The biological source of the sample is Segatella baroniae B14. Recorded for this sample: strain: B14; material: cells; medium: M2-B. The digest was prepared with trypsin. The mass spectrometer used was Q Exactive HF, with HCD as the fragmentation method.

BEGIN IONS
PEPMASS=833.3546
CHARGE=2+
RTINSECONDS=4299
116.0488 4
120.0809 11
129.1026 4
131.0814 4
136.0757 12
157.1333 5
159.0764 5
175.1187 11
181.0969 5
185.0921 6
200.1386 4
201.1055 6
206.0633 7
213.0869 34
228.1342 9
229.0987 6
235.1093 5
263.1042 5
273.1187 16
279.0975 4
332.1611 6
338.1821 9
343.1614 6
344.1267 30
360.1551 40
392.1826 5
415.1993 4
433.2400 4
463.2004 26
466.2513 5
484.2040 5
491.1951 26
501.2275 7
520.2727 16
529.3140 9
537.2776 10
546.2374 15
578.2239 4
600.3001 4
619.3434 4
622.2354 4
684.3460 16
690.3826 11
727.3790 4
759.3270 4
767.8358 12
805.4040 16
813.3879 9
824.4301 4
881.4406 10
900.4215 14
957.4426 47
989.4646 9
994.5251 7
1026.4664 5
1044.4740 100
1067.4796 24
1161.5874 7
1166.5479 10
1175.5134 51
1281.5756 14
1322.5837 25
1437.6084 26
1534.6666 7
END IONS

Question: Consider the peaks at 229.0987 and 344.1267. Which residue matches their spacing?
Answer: They sit 115.0280 apart, and that matches aspartate (D) (residue mass 115.0269).

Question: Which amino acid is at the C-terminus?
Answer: The residue is arginine (R).

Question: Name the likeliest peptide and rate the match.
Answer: MPDFMSGSEFAQYR
Assignment confidence: high

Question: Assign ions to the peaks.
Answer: 175.1187: y1, 338.1821: y2, 537.2776: y4, 684.3460: y5, 813.3879: y6, 900.4215: y7, 957.4426: y8, 1044.4740: y9, 1175.5134: y10, 1322.5837: y11, 1437.6084: y12, 1534.6666: y13, 767.8358: y13^2+, 229.0987: b2, 344.1267: b3, 491.1951: b4, 622.2354: b5, 1026.4664: y9-H2O, 759.3270: y13-NH3^2+, 201.1055: a2, 463.2004: a4, 185.0921: internal PD-CO, 213.0869: internal PD, 235.1093: internal DF-CO, 263.1042: internal DF, 360.1551: internal PDF, 578.2239: internal PDFMS, 120.0809: Imm-F, 136.0757: Imm-Y